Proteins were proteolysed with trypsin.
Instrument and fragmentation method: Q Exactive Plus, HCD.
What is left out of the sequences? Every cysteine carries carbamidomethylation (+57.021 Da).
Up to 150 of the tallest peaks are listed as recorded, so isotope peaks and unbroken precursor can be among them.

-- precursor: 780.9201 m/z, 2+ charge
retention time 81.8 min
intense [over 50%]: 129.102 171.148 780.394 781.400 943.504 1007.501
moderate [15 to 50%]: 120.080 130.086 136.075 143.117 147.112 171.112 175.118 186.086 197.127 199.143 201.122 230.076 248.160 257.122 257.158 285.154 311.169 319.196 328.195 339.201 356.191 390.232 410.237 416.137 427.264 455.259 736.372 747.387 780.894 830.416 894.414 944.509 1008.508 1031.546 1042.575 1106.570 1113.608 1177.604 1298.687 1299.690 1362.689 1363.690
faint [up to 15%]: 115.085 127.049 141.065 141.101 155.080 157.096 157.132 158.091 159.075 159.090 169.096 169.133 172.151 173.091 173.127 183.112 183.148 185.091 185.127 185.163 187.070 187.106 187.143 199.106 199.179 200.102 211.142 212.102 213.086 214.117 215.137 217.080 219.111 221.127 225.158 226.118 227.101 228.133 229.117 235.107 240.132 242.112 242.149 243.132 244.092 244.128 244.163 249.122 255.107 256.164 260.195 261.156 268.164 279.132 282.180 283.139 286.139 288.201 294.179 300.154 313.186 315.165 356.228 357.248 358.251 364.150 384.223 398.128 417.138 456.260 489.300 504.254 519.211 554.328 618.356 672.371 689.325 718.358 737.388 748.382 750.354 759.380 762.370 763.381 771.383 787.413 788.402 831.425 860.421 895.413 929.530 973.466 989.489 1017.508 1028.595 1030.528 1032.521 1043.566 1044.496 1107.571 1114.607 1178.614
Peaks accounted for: 147.112 y1 +K; 248.160 y2 +T; 319.196 y3 +A; 390.232 y4 +A; 489.300 y5 +V; 747.387 y7 +EE; 894.414 y8 +M[Oxidation]; 1007.501 y9 +L; 504.254 y9 2+; 1106.570 y10 +V; 1177.604 y11 +A; 1362.689 y14 +GGA; 199.143 b2 +VV; 256.164 b3 +G; 313.186 b4 +G; 384.223 b5 +A; 455.259 b6 +A; 554.328 b7 +V; 129.102 y1-H2O; 130.086 y1-NH3; 830.416 y8-CH4SO; 943.504 y9-CH4SO; 989.489 y9-H2O; 1042.575 y10-CH4SO; 1113.608 y11-CH4SO; 1298.687 y14-CH4SO; 171.148 a2; 356.228 a5; 427.264 a6; 186.086 int(GGA); 200.102 int(GAA); 214.117 int(VGG); 226.118 int(AAT-H2O); 242.149 int(AAV); 244.128 int(AAT); 257.122 int(GGAA); 285.154 int(VGGA); 300.154 int(EVA); 519.211 int(LM[Oxidation]EE); 172.151 a2 M+1; 456.260 b6 M+1; 831.425 y8-CH4SO M+1; 895.413 y8 M+1; 944.509 y9-CH4SO M+1; 1008.508 y9 M+1; 1107.571 y10 M+1; 1114.607 y11-CH4SO M+1; 1178.614 y11 M+1; 1299.690 y14-CH4SO M+1; 1363.690 y14 M+1
Proposed sequence: VVGGAAVLM[Oxidation]EEVAATK
Confidence in the match: very strong, 99%
Molecular formula: C67H117N17O23S | Cleavages seen: 13 of 15